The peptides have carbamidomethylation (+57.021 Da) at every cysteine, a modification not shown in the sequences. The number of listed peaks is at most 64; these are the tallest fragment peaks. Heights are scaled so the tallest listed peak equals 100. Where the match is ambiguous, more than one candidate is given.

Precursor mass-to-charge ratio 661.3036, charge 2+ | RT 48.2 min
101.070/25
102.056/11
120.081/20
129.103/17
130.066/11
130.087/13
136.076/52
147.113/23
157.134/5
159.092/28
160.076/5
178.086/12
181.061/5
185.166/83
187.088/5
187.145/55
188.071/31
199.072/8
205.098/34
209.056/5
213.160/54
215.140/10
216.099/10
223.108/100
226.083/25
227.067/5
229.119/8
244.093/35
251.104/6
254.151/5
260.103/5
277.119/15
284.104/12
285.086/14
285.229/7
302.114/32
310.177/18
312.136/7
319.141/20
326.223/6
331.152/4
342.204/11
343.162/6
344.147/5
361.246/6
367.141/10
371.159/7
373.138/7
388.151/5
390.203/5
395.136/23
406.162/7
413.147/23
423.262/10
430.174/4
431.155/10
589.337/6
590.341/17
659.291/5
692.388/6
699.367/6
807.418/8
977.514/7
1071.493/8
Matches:
#1 SYNEEFELYK (very high, 99%)
Modified residues: none | Formula: C61H84N12O21 | Error: +4.0 ppm | Explained intensity: 29% | Protein: AAA-ATPase-like domain-containing protein (TPHV1_40173, A0A0B7H0A8) | Position in protein: 383-392
Ions assigned:
101.070/25 "?"
102.056/11 "imm E"
120.081/20 "imm F"
129.103/17 "y1-H2O"
130.066/11 "?"
130.087/13 "y1-NH3"
136.076/52 "imm Y"
147.113/23 "y1"
157.134/5 "?"
159.092/28 "?"
160.076/5 "?"
178.086/12 "?"
181.061/5 "?"
185.166/83 "?"
187.088/5 "?"
187.145/55 "?"
188.071/31 "?"
199.072/8 "?"
205.098/34 "?"
209.056/5 "?"
213.160/54 "?"
215.140/10 "?"
216.099/10 "?"
223.108/100 "a2"
226.083/25 "?"
227.067/5 "?"
229.119/8 "?"
244.093/35 "?"
251.104/6 "b2"
254.151/5 "?"
260.103/5 "?"
277.119/15 "?"
284.104/12 "?"
285.086/14 "?"
285.229/7 "?"
302.114/32 "?"
310.177/18 "y2"
312.136/7 "?"
319.141/20 "?"
326.223/6 "?"
331.152/4 "?"
342.204/11 "?"
343.162/6 "?"
344.147/5 "?"
361.246/6 "?"
367.141/10 "?"
371.159/7 "?"
373.138/7 "internal NEE"
388.151/5 "internal EEF-H2O"
390.203/5 "internal FEL"
395.136/23 "?"
406.162/7 "internal EEF"
413.147/23 "?"
423.262/10 "y3"
430.174/4 "?"
431.155/10 "?"
589.337/6 "?"
590.341/17 "?"
659.291/5 "?"
692.388/6 "?"
699.367/6 "y5"
807.418/8 "?"
977.514/7 "?"
1071.493/8 "y8"

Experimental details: Sample details: material: cell pellet. Digestion was done with trypsin. The measurements were made on Q Exactive.